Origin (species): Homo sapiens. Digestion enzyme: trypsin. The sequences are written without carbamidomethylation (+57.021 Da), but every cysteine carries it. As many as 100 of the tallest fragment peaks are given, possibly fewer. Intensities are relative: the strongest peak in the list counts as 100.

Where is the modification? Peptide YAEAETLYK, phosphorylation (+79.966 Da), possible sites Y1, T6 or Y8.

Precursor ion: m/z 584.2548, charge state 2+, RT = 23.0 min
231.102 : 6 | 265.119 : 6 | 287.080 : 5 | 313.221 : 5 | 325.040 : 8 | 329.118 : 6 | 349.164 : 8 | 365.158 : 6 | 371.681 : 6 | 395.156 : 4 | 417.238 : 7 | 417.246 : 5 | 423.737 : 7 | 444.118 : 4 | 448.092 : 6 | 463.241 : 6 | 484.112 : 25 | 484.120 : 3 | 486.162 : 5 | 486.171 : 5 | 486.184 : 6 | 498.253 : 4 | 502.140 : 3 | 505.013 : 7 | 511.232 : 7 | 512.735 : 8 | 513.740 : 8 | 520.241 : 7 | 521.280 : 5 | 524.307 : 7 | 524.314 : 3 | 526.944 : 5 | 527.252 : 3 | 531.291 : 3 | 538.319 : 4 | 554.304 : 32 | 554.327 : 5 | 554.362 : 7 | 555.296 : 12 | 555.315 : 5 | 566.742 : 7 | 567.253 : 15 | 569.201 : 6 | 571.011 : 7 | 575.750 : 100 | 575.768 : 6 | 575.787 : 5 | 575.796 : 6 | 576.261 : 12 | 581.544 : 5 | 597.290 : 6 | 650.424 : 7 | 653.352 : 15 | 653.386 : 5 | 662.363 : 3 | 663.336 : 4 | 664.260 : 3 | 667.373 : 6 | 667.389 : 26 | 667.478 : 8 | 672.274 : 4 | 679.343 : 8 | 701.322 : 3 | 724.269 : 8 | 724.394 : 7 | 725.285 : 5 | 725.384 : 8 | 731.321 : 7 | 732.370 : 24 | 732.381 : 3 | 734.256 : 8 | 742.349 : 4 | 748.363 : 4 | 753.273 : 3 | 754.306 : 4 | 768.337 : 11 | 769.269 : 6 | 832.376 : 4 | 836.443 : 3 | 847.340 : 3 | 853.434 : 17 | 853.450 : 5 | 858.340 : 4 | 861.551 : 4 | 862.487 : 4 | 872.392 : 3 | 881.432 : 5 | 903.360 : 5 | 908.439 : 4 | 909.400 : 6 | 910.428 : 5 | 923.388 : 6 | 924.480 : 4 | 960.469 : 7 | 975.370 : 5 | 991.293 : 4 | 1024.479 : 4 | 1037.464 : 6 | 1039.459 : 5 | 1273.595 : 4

A fit to y5 at 653.352, y6 at 724.394 and y7 at 853.434 is obtained with Y1 and not with T6. Evidence: y5 at 653.352, y6 at 724.394 and y7 at 853.434. Fits Y1. Does not fit Y8. The location is Y1: Y[+79.9663]AEAETLYK.

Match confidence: confident
Fragment assignments: 287.080 a2; 444.118 b3; 524.307 y4; 575.750 precursor-17(2+); 653.352 y5; 724.394 y6; 853.434 y7; 858.340 b7; 924.480 y8